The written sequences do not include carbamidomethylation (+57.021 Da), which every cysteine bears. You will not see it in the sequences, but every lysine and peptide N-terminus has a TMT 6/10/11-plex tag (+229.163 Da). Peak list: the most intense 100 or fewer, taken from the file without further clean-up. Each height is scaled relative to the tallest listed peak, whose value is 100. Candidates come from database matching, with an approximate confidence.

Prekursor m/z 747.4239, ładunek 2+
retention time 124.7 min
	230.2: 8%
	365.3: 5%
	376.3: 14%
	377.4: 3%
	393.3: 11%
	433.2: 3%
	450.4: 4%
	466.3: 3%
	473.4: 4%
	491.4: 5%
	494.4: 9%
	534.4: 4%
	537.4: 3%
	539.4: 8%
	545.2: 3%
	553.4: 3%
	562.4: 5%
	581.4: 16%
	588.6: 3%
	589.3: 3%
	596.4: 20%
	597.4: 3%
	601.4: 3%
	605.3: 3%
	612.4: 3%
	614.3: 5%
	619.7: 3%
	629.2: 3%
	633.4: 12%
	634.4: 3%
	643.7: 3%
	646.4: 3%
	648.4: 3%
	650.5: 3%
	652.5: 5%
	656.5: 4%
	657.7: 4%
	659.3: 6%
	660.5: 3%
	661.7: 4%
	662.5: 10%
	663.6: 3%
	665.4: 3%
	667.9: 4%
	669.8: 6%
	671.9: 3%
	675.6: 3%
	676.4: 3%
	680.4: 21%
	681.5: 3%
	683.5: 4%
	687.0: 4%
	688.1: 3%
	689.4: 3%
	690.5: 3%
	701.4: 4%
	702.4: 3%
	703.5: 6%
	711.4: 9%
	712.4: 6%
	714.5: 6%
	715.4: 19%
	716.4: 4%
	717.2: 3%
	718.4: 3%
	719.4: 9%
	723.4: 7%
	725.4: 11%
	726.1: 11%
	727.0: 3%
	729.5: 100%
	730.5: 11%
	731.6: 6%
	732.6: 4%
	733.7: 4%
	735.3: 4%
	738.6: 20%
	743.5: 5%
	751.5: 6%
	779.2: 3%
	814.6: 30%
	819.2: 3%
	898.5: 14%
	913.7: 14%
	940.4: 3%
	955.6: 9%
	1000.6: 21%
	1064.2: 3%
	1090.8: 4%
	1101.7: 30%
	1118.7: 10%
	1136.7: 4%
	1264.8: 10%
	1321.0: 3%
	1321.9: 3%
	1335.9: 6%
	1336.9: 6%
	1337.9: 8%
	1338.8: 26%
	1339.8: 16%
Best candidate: YTSVAFGYK
Reliability: 99%
Cleavages seen: 8 of 8
Species: Mus musculus
Observed mass: 1492.833 Da
Order taken from the database: none
Matched peaks: 365.3 -> a1 | 376.3 -> y1 | 377.4 -> y1 iso1 | 393.3 -> b1 | 494.4 -> b2 | 539.4 -> y2 | 553.4 -> a3 | 581.4 -> b3 | 596.4 -> y3 | 597.4 -> y3 iso1 | 652.5 -> a4 | 662.5 -> b4-H2O | 663.6 -> b4-H2O iso1 | 680.4 -> b4 | 681.5 -> b4 iso1 | 738.6 -> precursor-H2O++ | 743.5 -> y4 | 751.5 -> b5 | 814.6 -> y5 | 898.5 -> b6 | 913.7 -> y6 | 955.6 -> b7 | 1000.6 -> y7 | 1101.7 -> y8 | 1118.7 -> b8

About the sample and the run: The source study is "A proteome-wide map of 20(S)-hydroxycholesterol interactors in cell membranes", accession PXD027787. The sample was obtained from Mus musculus. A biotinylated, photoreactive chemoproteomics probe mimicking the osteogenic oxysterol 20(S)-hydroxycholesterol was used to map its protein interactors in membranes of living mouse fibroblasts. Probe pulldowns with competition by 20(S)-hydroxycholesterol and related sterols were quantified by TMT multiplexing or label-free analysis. Conditions of this sample: strain: NIH3T3; material: cell lysate; extract: biotinylated 20(S)-hydroxycholesterol probe pulldown; method: TMT10plex labelling, real-time search. The enzyme used for digestion was trypsin. Peptides were fragmented with CID. Fragment m/z values are accurate only to about 0.5.